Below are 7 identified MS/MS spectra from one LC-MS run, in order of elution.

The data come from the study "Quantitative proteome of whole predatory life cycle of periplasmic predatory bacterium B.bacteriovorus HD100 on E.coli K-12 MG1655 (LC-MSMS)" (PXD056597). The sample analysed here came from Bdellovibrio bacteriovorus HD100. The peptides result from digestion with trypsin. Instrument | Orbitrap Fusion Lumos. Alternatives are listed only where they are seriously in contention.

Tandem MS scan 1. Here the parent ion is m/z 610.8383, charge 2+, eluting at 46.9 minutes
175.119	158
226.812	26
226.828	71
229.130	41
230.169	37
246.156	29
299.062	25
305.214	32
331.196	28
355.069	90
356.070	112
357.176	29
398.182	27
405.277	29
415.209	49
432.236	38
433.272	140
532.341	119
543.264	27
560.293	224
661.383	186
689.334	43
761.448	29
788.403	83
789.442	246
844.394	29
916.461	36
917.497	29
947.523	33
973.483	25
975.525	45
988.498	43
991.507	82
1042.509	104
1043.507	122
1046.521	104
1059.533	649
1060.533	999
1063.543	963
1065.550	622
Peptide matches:
  [TMTpro]-QVEQWAR 0.99
Chemical formula: C48[13C]7H86N14[15N]2O15; Calculated monoisotopic mass: 1219.6634 Da; Share of listed intensity explained: 27%; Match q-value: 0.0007
Ion assignments: 175.119 is y1 | 246.156 is y2 | 432.236 is y3 | 560.293 is y4 | 689.334 is y5 | 788.403 is y6 | 433.272 is b1 | 532.341 is b2 | 661.383 is b3 | 789.442 is b4 | 975.525 is b5 | 229.130 is y2-17 | 415.209 is y3-17 | 543.264 is y4-17 | 405.277 is a1 | 761.448 is a4 | 947.523 is a5 | 357.176 is int(VEQ) | 305.214 is tag ion

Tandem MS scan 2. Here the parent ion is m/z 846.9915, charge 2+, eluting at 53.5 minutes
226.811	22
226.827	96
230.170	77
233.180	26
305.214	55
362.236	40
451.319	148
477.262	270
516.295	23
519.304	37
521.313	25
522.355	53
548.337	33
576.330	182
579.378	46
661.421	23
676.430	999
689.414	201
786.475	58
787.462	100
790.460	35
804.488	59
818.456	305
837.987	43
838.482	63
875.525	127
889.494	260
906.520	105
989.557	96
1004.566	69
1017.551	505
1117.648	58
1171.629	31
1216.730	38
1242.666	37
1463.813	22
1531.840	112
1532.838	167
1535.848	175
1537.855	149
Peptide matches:
  [TMTpro]-GDVLEAQPGAK[TMTpro] 0.90
Chemical formula: C62[13C]14H127N15[15N]4O23; Calculated monoisotopic mass: 1691.9703 Da; Share of listed intensity explained: 78%
Ion assignments: 451.319 is y1 | 522.355 is y2 | 579.378 is y3 | 676.430 is y4 | 804.488 is y5 | 875.525 is y6 | 1004.566 is y7 | 1117.648 is y8 | 1216.730 is y9 | 362.236 is b1 | 477.262 is b2 | 576.330 is b3 | 689.414 is b4 | 818.456 is b5 | 889.494 is b6 | 1017.551 is b7 | 1171.629 is b9 | 1242.666 is b10 | 787.462 is y5-17 | 548.337 is a3 | 661.421 is a4 | 790.460 is a5 | 989.557 is a7 | 837.987 is parent-18(2+) | 838.482 is parent-17(2+) | 305.214 is tag ion

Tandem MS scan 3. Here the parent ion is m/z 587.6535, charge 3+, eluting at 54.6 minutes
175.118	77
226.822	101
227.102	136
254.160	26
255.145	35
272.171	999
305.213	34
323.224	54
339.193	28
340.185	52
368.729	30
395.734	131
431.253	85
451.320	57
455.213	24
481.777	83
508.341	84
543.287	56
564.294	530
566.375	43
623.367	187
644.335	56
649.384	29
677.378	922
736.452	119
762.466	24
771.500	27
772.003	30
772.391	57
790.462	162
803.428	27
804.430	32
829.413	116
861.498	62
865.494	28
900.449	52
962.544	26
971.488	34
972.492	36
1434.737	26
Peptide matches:
  [TMTpro]-SGDIIAAGGATGVDPR 0.99
Chemical formula: C68[13C]7H126N20[15N]2O26; Calculated monoisotopic mass: 1759.9389 Da; Share of listed intensity explained: 72%; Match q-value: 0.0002
Ion assignments: 175.118 is y1 | 272.171 is y2 | 543.287 is y5 | 644.335 is y6 | 772.391 is y8 | 829.413 is y9 | 900.449 is y10 | 971.488 is y11 | 564.294 is b3 | 677.378 is b4 | 790.462 is b5 | 861.498 is b6 | 254.160 is y2-18 | 255.145 is y2-17 | 431.253 is b2-18 | 649.384 is a4 | 762.466 is a5 | 305.213 is tag ion | 972.492 is y11 iso1

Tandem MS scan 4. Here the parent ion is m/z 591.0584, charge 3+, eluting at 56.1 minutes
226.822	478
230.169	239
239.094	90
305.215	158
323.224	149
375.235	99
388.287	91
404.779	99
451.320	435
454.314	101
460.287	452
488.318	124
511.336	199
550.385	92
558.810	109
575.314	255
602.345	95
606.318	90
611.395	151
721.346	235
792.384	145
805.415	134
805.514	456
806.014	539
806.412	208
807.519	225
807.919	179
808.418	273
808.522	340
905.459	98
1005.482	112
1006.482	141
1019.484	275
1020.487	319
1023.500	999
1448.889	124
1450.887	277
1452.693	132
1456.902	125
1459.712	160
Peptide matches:
  [TMTpro]-K[TMTpro]AVNLSVK[TMTpro] 0.90
Chemical formula: C62[13C]21H146N14[15N]6O20; Calculated monoisotopic mass: 1770.1549 Da; Share of listed intensity explained: 14%; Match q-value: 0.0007
Ion assignments: 451.320 is y1 | 550.385 is y2 | 404.779 is b2(2+) | 454.314 is b3(2+) | 511.336 is b4(2+) | 611.395 is b6(2+) | 305.215 is tag ion
Likely interfering peptide: [TMTpro]-WDDAITR, 2+, precursor 590.82. Ions: 460.287 is y4 | 575.314 is y5 | 606.318 is b2 | 721.346 is b3 | 792.384 is b4

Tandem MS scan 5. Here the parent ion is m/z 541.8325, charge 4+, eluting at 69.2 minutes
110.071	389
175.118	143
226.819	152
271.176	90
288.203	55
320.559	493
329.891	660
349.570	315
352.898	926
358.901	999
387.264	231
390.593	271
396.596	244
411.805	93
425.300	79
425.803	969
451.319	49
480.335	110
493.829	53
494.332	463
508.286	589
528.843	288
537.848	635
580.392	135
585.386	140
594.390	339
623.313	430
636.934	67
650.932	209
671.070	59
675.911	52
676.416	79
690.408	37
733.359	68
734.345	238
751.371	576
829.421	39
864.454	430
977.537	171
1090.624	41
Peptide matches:
  [TMTpro]-K[TMTpro]LHSLLLQDGYLR 0.99
Chemical formula: C87[13C]14H168N22[15N]4O25; Calculated monoisotopic mass: 2163.3025 Da; Share of listed intensity explained: 72%; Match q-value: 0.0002
Ion assignments: 175.118 is y1 | 288.203 is y2 | 508.286 is y4 | 623.313 is y5 | 751.371 is y6 | 864.454 is y7 | 977.537 is y8 | 1090.624 is y9 | 425.803 is b2(2+) | 494.332 is b3(2+) | 329.891 is b3(3+) | 537.848 is b4(2+) | 358.901 is b4(3+) | 594.390 is b5(2+) | 396.596 is b5(3+) | 650.932 is b6(2+) | 271.176 is y2-17 | 733.359 is y6-18 | 734.345 is y6-17 | 528.843 is b4-18(2+) | 585.386 is b5-18(2+) | 110.071 is immonium H

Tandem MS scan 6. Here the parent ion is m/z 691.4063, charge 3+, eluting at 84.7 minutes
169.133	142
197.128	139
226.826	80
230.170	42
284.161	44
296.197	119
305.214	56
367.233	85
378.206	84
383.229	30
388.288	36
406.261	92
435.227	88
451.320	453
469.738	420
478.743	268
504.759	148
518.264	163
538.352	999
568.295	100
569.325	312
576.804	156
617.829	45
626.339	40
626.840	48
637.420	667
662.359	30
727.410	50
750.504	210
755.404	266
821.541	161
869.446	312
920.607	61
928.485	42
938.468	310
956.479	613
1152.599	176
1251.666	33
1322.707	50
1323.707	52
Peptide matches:
  [TMTpro]-TYWNSPVVAIVSK[TMTpro] 0.99
Chemical formula: C85[13C]14H156N18[15N]4O25; Calculated monoisotopic mass: 2071.1963 Da; Share of listed intensity explained: 76%; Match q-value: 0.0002
Ion assignments: 451.320 is y1 | 538.352 is y2 | 637.420 is y3 | 750.504 is y4 | 821.541 is y5 | 920.607 is y6 | 406.261 is b1 | 569.325 is b2 | 755.404 is b3 | 869.446 is b4 | 956.479 is b5 | 1152.599 is b7 | 1251.666 is b8 | 1322.707 is b9 | 938.468 is b5-18 | 727.410 is a3 | 928.485 is a5 | 169.133 is int(PV-28) | 197.128 is int(PV) | 284.161 is int(SPV) | 296.197 is int(PVV) | 367.233 is int(PVVA) | 383.229 is int(SPVV) | 305.214 is tag ion | 1323.707 is b9 iso1

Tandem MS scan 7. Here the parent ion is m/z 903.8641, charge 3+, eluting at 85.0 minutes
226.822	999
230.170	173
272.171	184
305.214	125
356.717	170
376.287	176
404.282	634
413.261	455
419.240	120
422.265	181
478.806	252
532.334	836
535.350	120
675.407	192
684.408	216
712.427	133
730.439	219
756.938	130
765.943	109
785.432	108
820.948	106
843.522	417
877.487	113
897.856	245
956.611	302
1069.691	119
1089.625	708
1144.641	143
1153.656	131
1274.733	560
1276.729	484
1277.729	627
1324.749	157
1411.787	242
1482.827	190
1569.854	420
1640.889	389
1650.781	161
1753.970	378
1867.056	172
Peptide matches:
  [TMTpro]-VQPTIILASASSTGK[TMTpro]DLFPR 0.99
Chemical formula: C110[13C]14H207N27[15N]4O35; Calculated monoisotopic mass: 2708.5722 Da; Share of listed intensity explained: 58%; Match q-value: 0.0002
Ion assignments: 272.171 is y2 | 419.240 is y3 | 1324.749 is y9 | 1411.787 is y10 | 1482.827 is y11 | 1569.854 is y12 | 785.432 is y12(2+) | 1640.889 is y13 | 820.948 is y13(2+) | 1753.970 is y14 | 877.487 is y14(2+) | 1867.056 is y15 | 1153.656 is y19(2+) | 404.282 is b1 | 532.334 is b2 | 730.439 is b4 | 843.522 is b5 | 956.611 is b6 | 1069.691 is b7 | 1089.625 is b16(2+) | 1144.641 is y19-18(2+) | 712.427 is b4-18 | 376.287 is a1 | 897.856 is parent-18(3+) | 305.214 is tag ion